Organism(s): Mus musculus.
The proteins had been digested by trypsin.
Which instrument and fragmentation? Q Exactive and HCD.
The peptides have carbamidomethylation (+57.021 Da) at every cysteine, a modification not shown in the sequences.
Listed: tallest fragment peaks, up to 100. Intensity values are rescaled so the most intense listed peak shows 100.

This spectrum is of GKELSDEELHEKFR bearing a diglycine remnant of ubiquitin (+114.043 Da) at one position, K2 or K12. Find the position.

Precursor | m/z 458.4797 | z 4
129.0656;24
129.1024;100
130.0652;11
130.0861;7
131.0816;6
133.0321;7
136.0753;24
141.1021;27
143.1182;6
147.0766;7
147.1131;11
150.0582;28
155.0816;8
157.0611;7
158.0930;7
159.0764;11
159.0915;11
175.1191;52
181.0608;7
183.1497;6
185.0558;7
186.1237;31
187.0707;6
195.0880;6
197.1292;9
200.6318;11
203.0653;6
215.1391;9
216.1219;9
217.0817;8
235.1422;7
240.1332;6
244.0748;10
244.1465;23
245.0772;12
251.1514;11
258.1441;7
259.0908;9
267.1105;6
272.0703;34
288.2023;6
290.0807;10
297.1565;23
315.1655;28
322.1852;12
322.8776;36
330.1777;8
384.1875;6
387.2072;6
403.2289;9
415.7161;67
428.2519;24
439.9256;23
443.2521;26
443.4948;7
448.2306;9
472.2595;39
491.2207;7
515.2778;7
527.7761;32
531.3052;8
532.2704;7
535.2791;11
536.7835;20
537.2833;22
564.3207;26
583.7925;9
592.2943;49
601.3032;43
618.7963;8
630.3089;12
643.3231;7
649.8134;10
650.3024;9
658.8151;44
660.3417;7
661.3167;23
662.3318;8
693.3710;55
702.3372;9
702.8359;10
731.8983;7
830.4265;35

Agreement with y5²⁺ at 415.7161, y9²⁺ at 658.8151 and y4 at 693.3710 is found for K12 but not for K2. Site: K12. Peptide: GKELSDEELHEK(gg)FR.

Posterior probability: 0.99
Assignments: [(415.72, "y5²⁺"), (693.37, "y4"), (175.12, "y1"), (592.29, "y8-H2O²⁺"), (658.82, "y9²⁺"), (601.30, "y8²⁺"), (472.26, "y6²⁺"), (830.43, "y5"), (527.78, "y7-H2O²⁺"), (186.12, "b2"), (315.17, "b3"), (564.32, "y3"), (428.25, "b4"), (297.16, "b3-H2O"), (537.28, "y7²⁺+i"), (536.78, "y7²⁺"), (322.19, "y2"), (630.31, "b6"), (245.08, "internal DE"), (251.15, "internal LH"), (649.81, "y9-H2O²⁺"), (702.84, "y10²⁺+i"), (259.09, "internal EE"), (702.34, "y10²⁺"), (650.30, "y9-NH3²⁺"), (217.08, "internal DE-CO"), (258.14, "b5²⁺"), (158.09, "y1-NH3"), (515.28, "b5"), (185.06, "internal SD-H2O"), (203.07, "internal SD"), (267.11, "internal HE")]